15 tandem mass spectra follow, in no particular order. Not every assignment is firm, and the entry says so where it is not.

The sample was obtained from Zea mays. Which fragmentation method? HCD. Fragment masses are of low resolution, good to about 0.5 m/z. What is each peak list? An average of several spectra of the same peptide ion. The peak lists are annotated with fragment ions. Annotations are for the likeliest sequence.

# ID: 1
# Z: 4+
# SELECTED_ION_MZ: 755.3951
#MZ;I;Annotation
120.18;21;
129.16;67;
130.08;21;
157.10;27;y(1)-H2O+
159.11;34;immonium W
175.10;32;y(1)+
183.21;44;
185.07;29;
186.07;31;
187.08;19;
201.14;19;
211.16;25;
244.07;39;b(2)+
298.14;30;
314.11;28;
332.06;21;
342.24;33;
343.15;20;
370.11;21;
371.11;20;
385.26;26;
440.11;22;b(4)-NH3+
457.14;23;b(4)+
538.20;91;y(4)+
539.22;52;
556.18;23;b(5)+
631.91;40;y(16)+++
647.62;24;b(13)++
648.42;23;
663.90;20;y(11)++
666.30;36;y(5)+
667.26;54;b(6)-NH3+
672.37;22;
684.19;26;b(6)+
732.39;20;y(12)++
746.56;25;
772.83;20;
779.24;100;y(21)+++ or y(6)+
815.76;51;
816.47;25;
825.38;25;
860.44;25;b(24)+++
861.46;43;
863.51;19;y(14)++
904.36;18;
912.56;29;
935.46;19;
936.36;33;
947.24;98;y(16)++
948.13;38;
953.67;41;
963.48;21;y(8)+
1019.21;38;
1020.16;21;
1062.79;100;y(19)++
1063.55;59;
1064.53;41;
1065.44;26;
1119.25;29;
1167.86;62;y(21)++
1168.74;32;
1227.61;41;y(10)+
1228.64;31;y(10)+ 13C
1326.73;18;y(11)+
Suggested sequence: WGVNVQPLSGSPAN[Deamidated]FHVYTALLKPHER (strong); or WGVNVQ[Deamidated]PLSGSPANFHVYTALLKPHER (very weak)
Matched intensity: 46%

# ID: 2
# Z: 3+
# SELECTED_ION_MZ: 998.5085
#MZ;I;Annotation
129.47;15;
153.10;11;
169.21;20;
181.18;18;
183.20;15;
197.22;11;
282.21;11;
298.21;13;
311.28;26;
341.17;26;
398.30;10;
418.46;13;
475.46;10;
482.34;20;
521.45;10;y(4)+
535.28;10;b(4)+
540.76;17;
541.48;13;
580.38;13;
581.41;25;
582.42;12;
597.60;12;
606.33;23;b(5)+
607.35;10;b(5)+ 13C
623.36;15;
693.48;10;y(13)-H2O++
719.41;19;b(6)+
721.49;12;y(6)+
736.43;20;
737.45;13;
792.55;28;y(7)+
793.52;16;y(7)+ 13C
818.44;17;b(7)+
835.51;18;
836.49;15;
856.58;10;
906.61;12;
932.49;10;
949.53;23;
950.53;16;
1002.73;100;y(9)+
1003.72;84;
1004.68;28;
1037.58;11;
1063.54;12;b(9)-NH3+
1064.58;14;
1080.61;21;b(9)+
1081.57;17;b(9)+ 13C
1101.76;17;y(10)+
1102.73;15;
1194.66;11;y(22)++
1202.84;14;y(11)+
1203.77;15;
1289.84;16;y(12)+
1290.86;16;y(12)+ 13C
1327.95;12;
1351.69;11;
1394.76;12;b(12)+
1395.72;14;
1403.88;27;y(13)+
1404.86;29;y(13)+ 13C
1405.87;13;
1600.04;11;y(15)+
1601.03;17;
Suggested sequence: YC[Carbamidomethyl]PNALVN[Deamidated]M[Oxidation]ISNPVNSTVPIAAEVFKK (weak); or YC[Carbamidomethyl]PNALVNM[Oxidation]ISN[Deamidated]PVNSTVPIAAEVFKK (very weak); or YC[Carbamidomethyl]PNALVNM[Oxidation]ISNPVN[Deamidated]STVPIAAEVFKK (very weak)

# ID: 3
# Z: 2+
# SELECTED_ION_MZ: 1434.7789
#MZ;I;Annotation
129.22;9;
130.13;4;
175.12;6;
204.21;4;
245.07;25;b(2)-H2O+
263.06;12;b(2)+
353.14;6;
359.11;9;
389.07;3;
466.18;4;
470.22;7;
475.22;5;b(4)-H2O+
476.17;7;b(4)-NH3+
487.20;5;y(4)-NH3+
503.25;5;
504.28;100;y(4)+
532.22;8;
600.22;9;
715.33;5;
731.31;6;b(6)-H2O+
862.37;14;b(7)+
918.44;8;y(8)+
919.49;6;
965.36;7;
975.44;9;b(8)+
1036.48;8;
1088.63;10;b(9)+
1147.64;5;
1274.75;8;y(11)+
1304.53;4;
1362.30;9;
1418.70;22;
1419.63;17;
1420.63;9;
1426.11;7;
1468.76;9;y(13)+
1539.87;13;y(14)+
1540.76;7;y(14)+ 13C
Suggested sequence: YVETQQLLLQIAGHKDILEGDPFLK (strong)
Matched intensity: 58%; From protein: Phosphoenolpyruvate carboxylase 1 (PEP1, P04711); Residues: 864-888

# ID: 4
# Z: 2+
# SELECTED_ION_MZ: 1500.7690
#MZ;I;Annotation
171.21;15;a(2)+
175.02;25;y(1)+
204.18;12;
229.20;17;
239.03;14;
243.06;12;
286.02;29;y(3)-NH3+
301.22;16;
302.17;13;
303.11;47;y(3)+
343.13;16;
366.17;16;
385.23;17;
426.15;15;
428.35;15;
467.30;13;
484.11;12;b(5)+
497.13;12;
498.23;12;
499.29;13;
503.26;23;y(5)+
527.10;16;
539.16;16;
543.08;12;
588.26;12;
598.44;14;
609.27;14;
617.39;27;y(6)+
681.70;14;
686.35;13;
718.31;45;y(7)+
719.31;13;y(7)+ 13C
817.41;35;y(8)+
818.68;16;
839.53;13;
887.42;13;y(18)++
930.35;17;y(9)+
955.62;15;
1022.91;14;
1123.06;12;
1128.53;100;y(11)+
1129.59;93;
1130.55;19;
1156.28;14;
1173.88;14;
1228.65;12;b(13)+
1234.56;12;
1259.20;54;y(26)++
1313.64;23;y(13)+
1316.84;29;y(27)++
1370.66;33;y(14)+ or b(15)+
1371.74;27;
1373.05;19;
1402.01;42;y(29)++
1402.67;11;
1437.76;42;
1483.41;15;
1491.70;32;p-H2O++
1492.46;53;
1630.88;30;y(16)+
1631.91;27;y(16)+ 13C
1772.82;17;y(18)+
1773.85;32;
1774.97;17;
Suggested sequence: VVGIDLGTTN[Deamidated]SAVAAMEGGKPTIVTNAEGAR (very strong)
Matched intensity: 48%

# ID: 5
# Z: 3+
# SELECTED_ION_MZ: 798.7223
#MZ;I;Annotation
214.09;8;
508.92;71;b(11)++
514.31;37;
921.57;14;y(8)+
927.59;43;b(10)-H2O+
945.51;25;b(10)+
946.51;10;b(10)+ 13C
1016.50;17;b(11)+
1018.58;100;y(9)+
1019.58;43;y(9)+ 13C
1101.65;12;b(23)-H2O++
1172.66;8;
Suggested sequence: VPVAS[Phospho]PTAAAAAAAM[Oxidation]PSFLTNPSR (weak)

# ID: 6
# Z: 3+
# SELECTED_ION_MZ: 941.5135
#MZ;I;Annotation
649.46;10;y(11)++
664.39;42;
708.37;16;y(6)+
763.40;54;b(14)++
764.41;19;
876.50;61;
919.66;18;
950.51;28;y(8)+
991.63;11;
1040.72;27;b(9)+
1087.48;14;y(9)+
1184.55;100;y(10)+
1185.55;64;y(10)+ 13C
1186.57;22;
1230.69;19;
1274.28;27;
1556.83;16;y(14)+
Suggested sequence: YLPPELQ[Deamidated]VVLISATLPHEILEMTSK (strong)
Matched intensity: 60%

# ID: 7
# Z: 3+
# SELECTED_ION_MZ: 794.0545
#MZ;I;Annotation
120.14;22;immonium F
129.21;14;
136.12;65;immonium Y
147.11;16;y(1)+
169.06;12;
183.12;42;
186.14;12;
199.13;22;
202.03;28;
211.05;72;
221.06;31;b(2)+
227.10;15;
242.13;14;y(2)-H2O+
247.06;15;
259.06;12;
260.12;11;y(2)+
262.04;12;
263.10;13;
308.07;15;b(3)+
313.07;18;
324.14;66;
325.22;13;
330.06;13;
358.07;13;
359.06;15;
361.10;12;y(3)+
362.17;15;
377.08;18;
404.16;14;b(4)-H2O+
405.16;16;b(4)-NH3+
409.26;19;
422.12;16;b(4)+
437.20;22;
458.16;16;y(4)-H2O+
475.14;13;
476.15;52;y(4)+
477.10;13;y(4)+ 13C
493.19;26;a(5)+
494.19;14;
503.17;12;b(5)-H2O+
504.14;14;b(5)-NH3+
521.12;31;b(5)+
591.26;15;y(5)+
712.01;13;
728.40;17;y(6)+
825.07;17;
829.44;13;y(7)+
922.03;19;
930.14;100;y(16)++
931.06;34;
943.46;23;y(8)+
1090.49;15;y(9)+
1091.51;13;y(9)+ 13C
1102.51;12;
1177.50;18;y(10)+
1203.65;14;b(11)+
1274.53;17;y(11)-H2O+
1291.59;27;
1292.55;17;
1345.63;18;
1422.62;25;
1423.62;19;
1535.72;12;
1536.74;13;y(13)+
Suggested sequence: YGSNVPLLLMN[Deamidated]SFNTHDDTLK (very strong)
Matched intensity: 48%

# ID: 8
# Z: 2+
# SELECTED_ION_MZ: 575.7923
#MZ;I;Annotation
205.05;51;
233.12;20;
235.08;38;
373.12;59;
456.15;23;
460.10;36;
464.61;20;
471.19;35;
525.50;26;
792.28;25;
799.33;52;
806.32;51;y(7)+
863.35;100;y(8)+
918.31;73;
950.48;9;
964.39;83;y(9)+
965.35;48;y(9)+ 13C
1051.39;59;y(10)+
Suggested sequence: VSTGSSIM[Oxidation]PQK (strong)
Matched intensity: 42%

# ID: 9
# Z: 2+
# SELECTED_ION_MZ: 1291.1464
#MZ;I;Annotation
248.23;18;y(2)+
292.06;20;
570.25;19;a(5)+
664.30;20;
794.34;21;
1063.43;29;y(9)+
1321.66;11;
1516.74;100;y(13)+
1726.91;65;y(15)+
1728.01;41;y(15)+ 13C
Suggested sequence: YALSYQEPIPVEQLVQSLC[Carbamidomethyl]DTK (weak)

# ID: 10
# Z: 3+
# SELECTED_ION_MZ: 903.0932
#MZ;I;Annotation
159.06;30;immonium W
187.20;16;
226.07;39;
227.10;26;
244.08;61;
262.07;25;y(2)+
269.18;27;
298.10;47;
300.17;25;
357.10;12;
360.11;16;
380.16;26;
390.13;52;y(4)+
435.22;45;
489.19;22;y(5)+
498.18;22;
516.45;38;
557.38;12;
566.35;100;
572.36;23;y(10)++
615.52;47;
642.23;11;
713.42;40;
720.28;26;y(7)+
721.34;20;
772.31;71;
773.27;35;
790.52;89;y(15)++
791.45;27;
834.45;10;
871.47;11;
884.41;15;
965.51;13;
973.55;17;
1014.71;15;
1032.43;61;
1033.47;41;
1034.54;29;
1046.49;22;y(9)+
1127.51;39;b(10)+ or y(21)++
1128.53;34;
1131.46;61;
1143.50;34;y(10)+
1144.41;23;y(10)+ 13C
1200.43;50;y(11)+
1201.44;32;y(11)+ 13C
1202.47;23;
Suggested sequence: WPLGWPLGGYPGPQ[Deamidated]GPYYC[Carbamidomethyl]AVGADK (strong)
Matched intensity: 30%

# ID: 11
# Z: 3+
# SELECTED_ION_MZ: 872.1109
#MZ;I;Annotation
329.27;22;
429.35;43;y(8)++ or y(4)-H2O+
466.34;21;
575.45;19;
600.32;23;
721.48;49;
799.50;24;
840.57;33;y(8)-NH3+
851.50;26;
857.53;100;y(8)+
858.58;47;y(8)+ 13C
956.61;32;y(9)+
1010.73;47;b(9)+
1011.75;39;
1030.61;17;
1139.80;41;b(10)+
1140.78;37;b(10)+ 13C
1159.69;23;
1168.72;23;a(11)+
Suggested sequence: VVHEEFGIVEGLM[Oxidation]TTVHATTATQK (weak)

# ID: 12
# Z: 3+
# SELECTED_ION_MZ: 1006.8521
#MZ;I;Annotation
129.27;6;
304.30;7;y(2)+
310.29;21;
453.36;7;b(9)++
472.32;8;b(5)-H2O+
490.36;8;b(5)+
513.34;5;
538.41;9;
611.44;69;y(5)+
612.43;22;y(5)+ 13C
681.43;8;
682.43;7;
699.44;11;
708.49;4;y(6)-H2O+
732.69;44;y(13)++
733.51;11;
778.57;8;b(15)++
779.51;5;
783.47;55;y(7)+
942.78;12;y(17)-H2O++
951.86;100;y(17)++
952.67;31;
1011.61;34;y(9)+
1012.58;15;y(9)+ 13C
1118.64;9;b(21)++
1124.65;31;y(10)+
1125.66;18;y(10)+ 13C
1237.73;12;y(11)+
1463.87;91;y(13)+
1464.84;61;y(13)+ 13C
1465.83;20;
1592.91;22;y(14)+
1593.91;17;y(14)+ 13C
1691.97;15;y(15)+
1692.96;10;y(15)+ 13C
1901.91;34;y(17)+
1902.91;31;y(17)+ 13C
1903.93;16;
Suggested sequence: YAAIAQDN[Deamidated]GLVPIVEPEILLDGDHGIER (moderate); or YAAIAQ[Deamidated]DNGLVPIVEPEILLDGDHGIER (very weak)

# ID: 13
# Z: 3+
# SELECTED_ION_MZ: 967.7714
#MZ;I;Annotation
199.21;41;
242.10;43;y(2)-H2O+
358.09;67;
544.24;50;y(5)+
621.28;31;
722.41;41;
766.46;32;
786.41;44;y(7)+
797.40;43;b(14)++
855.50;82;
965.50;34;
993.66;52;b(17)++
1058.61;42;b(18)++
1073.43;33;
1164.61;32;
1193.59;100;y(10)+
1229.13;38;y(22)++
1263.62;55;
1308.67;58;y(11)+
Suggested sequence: WEEAAHDLHTASNMDYDEEINAVLK (strong)
Matched intensity: 51%

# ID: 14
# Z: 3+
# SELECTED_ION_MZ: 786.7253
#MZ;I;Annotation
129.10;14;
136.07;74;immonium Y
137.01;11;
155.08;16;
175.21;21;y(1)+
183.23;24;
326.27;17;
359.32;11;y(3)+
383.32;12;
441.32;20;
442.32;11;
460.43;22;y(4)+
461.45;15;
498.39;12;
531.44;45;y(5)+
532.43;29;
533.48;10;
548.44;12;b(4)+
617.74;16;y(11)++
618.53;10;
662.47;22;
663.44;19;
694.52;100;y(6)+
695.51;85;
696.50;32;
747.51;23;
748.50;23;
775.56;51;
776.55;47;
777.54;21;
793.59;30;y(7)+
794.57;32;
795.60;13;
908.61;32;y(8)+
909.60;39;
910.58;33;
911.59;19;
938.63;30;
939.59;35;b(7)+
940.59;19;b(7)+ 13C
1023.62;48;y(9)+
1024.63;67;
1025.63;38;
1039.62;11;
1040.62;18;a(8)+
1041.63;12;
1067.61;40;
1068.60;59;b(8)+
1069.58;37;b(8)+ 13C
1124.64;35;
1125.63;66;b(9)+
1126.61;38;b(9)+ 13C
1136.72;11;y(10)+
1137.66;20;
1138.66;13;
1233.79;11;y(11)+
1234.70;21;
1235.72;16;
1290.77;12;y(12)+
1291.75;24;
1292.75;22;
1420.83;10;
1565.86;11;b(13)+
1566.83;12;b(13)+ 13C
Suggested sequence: YRVEN[Deamidated]LYEGPLDDVYATAIR (very strong)
Matched intensity: 42%

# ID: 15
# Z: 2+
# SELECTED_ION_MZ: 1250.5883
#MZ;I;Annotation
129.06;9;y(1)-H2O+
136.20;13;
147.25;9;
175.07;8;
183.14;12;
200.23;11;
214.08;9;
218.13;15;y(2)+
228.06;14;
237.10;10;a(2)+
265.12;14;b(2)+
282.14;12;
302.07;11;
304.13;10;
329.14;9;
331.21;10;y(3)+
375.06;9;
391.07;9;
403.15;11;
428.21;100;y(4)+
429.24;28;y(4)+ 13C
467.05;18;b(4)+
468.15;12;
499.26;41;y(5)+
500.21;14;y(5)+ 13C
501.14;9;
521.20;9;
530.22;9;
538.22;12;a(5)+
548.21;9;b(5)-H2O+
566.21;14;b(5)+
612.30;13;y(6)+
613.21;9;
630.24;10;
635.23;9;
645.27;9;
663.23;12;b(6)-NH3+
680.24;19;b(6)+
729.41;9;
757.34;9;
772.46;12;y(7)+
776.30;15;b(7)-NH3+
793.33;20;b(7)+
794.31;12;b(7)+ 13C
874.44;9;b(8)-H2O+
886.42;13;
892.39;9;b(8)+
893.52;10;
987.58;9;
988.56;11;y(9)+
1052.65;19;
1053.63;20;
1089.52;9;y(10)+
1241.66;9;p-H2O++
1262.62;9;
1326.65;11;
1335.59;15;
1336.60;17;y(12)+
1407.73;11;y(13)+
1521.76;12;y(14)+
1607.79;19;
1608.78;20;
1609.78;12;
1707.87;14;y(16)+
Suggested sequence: YTSDVNIVSNASC[Carbamidomethyl]TTN[Deamidated]C[Carbamidomethyl]LAPLAK (strong); or YTSDVNIVSN[Deamidated]ASC[Carbamidomethyl]TTNC[Carbamidomethyl]LAPLAK (very weak)
Matched intensity: 56%